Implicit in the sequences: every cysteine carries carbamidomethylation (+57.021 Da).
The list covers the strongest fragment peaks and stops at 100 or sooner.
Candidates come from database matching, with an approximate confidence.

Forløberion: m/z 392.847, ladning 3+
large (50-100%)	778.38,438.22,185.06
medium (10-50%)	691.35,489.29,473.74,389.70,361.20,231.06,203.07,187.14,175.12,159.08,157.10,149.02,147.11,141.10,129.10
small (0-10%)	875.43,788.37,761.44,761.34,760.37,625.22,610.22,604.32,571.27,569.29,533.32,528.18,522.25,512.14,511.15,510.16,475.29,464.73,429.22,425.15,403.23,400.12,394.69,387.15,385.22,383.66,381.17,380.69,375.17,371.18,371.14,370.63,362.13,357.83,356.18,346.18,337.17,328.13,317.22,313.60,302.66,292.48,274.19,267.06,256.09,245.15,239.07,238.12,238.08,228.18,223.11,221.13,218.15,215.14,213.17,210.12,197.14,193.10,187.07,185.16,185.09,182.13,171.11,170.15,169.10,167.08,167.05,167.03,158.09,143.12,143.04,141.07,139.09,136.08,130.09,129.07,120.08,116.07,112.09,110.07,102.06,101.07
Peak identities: 112.09: immonium R-NH3; 141.10: AP-CO internal; 157.10: PS-CO internal; 158.09: y1-NH3; 159.08: DA-CO internal; 167.08: PS-H2O internal; 169.10: AP internal; 175.12: y1; 185.09: PS internal; 187.07: DA internal; 203.07: a2; 231.06: b2; 245.15: y3++; 292.48: y7+++; 302.66: y4++; 337.17: y5-H2O++; 346.18: y5++; 361.20: y2; 380.69: y6-H2O++; 387.15: PSSD internal; 389.70: y6++; 429.22: y7-H2O++; 438.22: y7++; 464.73: y8-H2O++; 473.74: y8++; 489.29: y3; 522.25: y9-H2O++; 604.32: y4; 691.35: y5; 760.37: y6-H2O; 778.38: y6; 875.43: y7
Peptide call: DDAPSSDKWR
Assignment confidence: 99%
Modified residues: none | Chemical formula: C49H73N15O19 | Share of listed intensity explained: 58% | Backbone bonds with an ion: 8 of 9 | Precursor neutral mass: 1175.519 Da

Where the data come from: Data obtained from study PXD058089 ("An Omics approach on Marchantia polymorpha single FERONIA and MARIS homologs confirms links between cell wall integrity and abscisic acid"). Derived from Marchantia polymorpha. Sample conditions: run type: fraction series; material: thallus with rhizoids; pooled conditions: Tak-1, Tak-2, Mpfer-1, Mpmri-1; extract: strong cation exchange fractionation; fraction: SCX fraction 5. Digestion enzyme: trypsin. Spectra were acquired by HCD fragmentation; the instrument was Q Exactive Plus.